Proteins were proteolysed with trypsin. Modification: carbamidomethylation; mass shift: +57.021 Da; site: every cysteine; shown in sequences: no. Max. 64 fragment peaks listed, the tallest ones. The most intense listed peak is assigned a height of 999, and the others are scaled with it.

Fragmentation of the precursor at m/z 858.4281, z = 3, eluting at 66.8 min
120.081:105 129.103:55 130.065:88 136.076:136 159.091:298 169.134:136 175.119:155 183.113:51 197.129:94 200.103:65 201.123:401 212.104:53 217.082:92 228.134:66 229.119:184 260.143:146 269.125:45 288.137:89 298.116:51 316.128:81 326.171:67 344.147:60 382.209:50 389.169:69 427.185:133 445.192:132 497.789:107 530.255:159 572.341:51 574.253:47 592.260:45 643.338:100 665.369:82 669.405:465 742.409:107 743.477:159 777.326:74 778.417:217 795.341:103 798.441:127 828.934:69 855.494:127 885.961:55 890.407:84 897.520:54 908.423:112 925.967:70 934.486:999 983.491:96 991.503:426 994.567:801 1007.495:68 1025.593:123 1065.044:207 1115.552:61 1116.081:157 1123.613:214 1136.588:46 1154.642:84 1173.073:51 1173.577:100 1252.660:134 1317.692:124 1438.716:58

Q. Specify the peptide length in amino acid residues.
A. The peptide is 22 residues long.

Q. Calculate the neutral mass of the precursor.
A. 2572.262 Da, calculated as (m/z − 1.00728) × 3.

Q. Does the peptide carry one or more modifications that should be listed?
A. No, none.

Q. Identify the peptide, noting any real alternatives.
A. DLDTFNPNTPEWREDVGLVVTR
Probability: 99%

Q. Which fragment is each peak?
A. 120.081 immonium F, 159.091 immonium W, 175.119 y1, 201.123 a2, 212.104 int. NP, 217.082 int. DT, 229.119 b2, 298.116 int. EW-18, 316.128 int. EW, 344.147 b3, 427.185 b4-18, 445.192 b4, 574.253 b5-18, 592.260 b5, 665.369 y11^2, 743.477 y7, 778.417 y13^2, 828.934 y14^2, 885.961 y15^2, 925.967 y16-17^2, 934.486 y16^2, 991.503 y17^2, 1065.044 y18^2, 1115.552 y19^2, 1173.073 y20^2, 1173.577 y20^2 iso1

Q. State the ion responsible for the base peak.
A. m/z 934.486 represents y16^2, namely the last 16 residues (PNTPEWREDVGLVVTR), charge 2+.

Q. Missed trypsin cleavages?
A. After R13; 1 in total.